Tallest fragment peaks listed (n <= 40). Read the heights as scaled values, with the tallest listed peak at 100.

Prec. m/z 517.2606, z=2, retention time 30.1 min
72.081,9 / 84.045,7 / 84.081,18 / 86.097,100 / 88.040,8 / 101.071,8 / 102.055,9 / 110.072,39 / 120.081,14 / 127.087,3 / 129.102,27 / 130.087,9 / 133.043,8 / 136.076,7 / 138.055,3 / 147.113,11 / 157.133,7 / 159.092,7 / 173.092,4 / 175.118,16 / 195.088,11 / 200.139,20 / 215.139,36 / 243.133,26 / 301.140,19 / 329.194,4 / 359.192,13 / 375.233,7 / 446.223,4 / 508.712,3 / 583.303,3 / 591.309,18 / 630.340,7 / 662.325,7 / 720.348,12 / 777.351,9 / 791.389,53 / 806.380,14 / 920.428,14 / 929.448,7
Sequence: IEAESELSR
Probability correct: 99%
PTMs: none | Monoisotopic mass: 1032.5088 Da | Error: -2.0 ppm | Bonds covered: 6 of 8 | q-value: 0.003
Matched peaks:
imm. E-H2O: 84.045
imm. L/I: 86.097
imm. E: 102.055
y1: 175.118
a2: 215.139
b2: 243.133
y3: 375.233
y5: 591.309
y6: 720.348
y7: 791.389
y8: 920.428

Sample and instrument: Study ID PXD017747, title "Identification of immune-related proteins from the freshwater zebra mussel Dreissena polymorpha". Species sampled: Dreissena polymorpha. The digestion used trypsin. Acquisition instrument: Q Exactive HF.